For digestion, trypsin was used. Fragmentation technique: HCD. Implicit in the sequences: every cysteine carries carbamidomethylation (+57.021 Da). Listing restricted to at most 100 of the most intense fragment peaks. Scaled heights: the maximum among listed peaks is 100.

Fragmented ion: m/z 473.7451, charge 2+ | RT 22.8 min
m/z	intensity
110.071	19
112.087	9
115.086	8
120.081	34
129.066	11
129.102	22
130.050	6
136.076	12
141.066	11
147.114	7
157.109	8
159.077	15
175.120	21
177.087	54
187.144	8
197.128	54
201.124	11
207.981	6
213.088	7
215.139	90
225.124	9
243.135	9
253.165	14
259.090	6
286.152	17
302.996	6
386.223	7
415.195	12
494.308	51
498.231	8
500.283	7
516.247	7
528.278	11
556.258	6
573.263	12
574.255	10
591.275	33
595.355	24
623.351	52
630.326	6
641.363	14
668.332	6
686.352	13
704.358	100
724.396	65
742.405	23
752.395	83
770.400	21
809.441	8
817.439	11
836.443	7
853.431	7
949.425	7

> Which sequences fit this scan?
  ELLREETG (99%)

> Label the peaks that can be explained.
{"y6": 704.36, "a2": 215.14, "b6-H2O": 752.40, "y2": 177.09, "b5-H2O": 623.35, "b4-H2O": 494.31, "y5": 591.28, "a6": 742.41, "b6": 770.40, "int. RE": 286.15, "y2-H2O": 159.08, "b5": 641.36, "y6-H2O": 686.35, "int. REE": 415.20, "y5-H2O": 573.26, "y7": 817.44, "int. LREE": 528.28, "b2": 243.14, "b2-H2O": 225.12, "imm R-NH3": 112.09, "int. EE": 259.09}

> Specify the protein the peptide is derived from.
Collagen alpha-1(XVIII) chain (COL18A1, P39060), residues 675 to 682.

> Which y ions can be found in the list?
y2, y5, y6 and y7.

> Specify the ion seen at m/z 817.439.
The peak at m/z 817.439 is assigned to y7, which represents the last 7 residues (LLREETG), charge 1+.

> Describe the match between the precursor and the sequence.
The computed m/z is 473.7456; the error is therefore -1.1 ppm.